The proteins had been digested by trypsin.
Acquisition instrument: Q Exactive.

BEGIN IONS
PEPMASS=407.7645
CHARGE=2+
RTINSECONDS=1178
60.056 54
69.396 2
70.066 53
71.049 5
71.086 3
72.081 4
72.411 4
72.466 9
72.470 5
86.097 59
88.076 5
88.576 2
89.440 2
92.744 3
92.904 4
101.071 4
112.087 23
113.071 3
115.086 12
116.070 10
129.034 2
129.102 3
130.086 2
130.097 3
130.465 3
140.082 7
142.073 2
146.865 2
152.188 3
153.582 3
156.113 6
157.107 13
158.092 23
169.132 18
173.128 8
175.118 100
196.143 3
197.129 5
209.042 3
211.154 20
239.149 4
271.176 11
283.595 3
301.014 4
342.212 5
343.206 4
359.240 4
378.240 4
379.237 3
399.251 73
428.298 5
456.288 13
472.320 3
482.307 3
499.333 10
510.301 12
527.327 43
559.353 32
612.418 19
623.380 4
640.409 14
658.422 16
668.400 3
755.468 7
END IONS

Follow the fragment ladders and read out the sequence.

Neutral mass 813.514 Da (precursor m/z 407.7645, 2+).

The y-ion series, read from the C-terminus, with a start of 19.018 (water plus a proton):
y1 175.118: +156.100 = R
y3 359.240: +184.122 = tentatively A + L/I, order unknown
y4 472.320: +113.080 = L/I
y5 559.353: +87.033 = S
y6 658.422: +99.069 = V
The last y ion falls 156.10 short of MH+, which corresponds to R

With a proton (1.007) as the starting point, the b ladder from the N-terminus reads:
b ion 343.206: +342.199 = tentatively R + W, order unknown
b ion 456.288: +113.082 = L/I
b ion 527.327: +71.039 = A
b ion 640.409: +113.082 = L/I
MH+ less water exceeds the last b ion by 156.10, corresponding to R

It matches RVSLALR, which is 813.518 Da by calculation. The masses do not tell L from I, so that choice is not read from the ladders.

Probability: 99%
Marked peaks: {"imm V": 72.081, "imm L/I": 86.097, "imm R-17": 112.087, "y1-18": 157.107, "y1-17": 158.092, "y1": 175.118, "b2-17": 239.149, "y2-17": 271.176, "y3-17": 342.212, "b3": 343.206, "y3": 359.240, "parent-17(2+)": 399.251, "a4": 428.298, "b4": 456.288, "y4": 472.320, "a5": 499.333, "b5-17": 510.301, "b5": 527.327, "y5": 559.353, "a6": 612.418, "b6-17": 623.380, "b6": 640.409, "y6": 658.422}